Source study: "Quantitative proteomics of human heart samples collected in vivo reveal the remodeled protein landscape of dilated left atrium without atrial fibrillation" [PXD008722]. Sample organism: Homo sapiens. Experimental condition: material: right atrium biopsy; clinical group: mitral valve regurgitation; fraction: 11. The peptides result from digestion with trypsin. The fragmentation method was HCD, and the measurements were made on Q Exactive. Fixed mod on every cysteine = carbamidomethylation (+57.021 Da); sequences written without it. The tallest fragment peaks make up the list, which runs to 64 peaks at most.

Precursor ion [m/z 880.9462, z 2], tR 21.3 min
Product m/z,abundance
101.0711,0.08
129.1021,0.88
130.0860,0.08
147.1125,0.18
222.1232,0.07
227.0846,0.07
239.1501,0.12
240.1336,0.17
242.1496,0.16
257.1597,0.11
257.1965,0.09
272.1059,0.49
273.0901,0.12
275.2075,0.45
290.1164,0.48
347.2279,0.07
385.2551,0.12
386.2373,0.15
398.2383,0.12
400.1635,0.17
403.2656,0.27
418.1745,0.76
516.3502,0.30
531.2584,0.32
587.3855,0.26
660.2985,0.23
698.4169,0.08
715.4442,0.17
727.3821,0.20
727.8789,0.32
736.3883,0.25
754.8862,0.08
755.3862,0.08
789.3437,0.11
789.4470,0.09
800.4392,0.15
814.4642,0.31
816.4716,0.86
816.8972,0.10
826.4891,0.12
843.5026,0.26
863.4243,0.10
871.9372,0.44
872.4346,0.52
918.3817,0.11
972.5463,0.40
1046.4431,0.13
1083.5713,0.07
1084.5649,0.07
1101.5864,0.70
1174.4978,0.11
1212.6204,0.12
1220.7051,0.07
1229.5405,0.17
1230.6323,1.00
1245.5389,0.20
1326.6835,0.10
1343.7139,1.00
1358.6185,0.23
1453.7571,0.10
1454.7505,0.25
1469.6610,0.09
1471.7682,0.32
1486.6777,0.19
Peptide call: no reliable match